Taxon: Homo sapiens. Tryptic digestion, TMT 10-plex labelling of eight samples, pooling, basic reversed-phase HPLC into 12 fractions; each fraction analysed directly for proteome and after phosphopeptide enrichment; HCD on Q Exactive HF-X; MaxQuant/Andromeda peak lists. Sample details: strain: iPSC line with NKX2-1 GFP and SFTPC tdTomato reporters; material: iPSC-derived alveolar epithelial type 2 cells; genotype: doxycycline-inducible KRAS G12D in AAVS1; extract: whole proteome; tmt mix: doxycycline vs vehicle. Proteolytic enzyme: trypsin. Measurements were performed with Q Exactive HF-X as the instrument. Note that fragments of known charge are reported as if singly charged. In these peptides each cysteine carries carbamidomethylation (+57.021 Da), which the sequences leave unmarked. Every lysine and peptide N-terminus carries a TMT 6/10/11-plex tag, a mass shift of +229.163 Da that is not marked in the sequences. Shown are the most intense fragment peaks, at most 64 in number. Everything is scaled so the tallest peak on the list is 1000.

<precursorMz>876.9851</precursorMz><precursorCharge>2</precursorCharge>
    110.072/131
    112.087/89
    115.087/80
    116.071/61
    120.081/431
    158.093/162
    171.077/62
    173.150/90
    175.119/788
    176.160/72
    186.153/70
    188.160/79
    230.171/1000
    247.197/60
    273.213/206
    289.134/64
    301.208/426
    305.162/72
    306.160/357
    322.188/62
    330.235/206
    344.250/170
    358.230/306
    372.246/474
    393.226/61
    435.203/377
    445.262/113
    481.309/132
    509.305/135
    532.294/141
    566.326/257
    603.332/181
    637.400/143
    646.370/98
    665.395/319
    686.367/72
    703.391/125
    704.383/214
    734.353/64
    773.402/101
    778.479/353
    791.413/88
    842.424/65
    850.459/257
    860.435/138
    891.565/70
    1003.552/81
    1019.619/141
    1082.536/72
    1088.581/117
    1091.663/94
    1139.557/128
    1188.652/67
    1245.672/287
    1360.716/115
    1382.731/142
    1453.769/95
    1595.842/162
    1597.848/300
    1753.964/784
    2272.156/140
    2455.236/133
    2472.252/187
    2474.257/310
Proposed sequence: AAHGVLLQALDEMR
Chance of being right: 0.99
Elemental formula: C73[13C]4H130N21[15N]O22S; Calculated monoisotopic mass: 1751.9555 Da; Precursor error: +0.1 ppm; Share of listed intensity explained: 48%; Bonds covered: 11 of 13; Protein: Immunity-related GTPase family Q protein (IRGQ, Q8WZA9); Location: 596-609; Taxon: Homo sapiens; Observed mass: 1751.956 Da; Order not fixed by the main ion series: A9-D11
Fragment matches:
- 110.072: imm. H
- 112.087: imm. R-NH3
- 158.093: y1-NH3+
- 175.119: y1+
- 230.171: tag ion
- 273.213: a1+
- 289.134: y2-NH3+
- 301.208: b1+
- 306.160: y2+
- 344.250: a2+
- 372.246: b2+
- 435.203: y3+
- 481.309: a3+
- 509.305: b3+
- 566.326: b4+
- 637.400: a5+
- 665.395: b5+
- 734.353: y6+
- 778.479: b6+
- 891.565: b7+
- 1019.619: b8+
- 1088.581: y9+